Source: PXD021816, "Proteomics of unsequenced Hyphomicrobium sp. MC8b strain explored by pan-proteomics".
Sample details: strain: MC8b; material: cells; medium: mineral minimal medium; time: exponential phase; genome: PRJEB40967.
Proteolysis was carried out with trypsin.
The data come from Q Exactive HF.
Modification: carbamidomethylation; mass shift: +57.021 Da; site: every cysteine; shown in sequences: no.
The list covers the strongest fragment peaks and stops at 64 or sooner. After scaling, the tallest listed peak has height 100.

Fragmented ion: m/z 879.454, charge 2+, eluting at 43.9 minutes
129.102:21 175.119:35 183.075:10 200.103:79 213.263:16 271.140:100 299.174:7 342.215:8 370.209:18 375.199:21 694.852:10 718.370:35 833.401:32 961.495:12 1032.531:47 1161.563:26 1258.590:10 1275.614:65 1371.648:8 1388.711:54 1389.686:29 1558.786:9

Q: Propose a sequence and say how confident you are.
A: AQAVLNEAKDTIEAER
Reliability: 99%

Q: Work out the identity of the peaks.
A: 175.12 = y1, 375.20 = y3, 718.37 = y6, 833.40 = y7, 961.50 = y8, 1032.53 = y9, 1161.56 = y10, 1275.61 = y11, 1388.71 = y12, 694.85 = y12++, 200.10 = b2, 271.14 = b3, 370.21 = b4, 1258.59 = y11-NH3, 183.08 = b2-NH3, 342.22 = a4

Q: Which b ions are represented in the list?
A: b2, b3 and b4.

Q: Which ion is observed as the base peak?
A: m/z 271.140 = b3; the first 3 residues (AQA), charge 1+.

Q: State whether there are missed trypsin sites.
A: 1 found, after K9.

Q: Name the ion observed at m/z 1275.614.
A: m/z 1275.614 corresponds to y11, i.e. the last 11 residues (NEAKDTIEAER), charge 1+.